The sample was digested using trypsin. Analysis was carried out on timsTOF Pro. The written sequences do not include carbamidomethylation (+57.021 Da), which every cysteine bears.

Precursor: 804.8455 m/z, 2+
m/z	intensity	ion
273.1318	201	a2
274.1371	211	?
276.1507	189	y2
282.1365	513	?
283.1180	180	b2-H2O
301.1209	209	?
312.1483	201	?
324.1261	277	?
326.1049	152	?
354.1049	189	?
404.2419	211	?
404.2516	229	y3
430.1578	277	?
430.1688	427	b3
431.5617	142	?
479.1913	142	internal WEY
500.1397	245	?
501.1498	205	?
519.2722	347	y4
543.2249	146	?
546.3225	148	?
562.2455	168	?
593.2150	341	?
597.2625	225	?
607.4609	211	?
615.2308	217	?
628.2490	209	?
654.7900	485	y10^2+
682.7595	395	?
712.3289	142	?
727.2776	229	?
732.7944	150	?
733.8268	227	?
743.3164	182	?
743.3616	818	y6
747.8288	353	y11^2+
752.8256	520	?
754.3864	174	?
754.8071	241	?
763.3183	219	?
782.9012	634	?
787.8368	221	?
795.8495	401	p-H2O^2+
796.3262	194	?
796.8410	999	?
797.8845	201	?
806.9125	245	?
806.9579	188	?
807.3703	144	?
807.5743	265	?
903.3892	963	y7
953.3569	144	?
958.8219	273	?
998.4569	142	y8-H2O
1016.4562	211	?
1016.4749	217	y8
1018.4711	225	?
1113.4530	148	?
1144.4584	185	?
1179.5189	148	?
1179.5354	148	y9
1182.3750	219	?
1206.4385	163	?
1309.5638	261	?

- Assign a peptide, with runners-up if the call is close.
  NWEYICSHDKEK
Reliability: 0.99

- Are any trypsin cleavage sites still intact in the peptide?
  The number of missed sites is 1: after K10.

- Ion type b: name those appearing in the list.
  b3.

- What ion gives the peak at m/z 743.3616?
  m/z 743.3616, ion y6, the last 6 residues (SHDKEK), charge 1+.

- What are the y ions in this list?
  y2, y3, y4, y6, y7, y8, y9, y10 and y11.